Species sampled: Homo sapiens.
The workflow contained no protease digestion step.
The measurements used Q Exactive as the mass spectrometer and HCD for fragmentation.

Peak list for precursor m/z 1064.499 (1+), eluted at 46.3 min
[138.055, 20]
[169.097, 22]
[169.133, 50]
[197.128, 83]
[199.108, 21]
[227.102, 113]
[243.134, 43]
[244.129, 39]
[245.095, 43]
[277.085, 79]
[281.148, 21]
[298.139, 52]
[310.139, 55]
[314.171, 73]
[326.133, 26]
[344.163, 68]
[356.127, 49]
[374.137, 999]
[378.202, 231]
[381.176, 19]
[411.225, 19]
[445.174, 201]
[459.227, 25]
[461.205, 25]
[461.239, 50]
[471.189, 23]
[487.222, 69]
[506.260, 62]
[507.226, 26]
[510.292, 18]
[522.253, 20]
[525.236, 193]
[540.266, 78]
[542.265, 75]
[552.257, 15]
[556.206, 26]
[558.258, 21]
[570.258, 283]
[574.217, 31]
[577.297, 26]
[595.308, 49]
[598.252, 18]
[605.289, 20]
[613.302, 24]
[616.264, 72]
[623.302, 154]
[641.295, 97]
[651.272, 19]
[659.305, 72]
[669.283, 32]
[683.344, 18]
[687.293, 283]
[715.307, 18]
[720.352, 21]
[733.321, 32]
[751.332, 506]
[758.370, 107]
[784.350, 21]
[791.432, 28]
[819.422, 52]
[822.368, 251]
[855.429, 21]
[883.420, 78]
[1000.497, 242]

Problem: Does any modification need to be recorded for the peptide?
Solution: Yes - oxidation on M6.

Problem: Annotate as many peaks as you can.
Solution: y2 281.148 | y3 378.202 | y4 525.236 | y6 751.332 | y7 822.368 | b2 243.134 | b3 314.171 | b4 411.225 | b5 540.266 | b6 687.293 | b7 784.350 | b8 883.420 | y4-CH4SO 461.239 | y4-H2O 507.226 | y6-H2O 733.321 | y7-CH4SO 758.370 | b5-H2O 522.253 | b6-CH4SO 623.302 | b6-H2O 669.283 | b7-CH4SO 720.352 | b8-CH4SO 819.422 | a6 659.305 | a8 855.429 | parent-CH4SO 1000.497 | int(EAP) 298.139 | int(M[Oxidation]PV) 344.163 | int(PEM[Oxidation]-H2O) 356.127 | int(PEM[Oxidation]) 374.137 | int(APEM[Oxidation]) 445.174 | int(PEM[Oxidation]P) 471.189 | int(PEM[Oxidation]PV) 570.258

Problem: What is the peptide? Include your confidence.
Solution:
  LEAPEM[Oxidation]PVY (99%)

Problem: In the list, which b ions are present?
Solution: b2, b3, b4, b5, b6, b7 and b8.

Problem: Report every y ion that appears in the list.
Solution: y2, y3, y4, y6 and y7.

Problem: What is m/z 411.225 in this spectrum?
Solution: The signal at m/z 411.225 corresponds to b4, namely the first 4 residues (LEAP), charge 1+.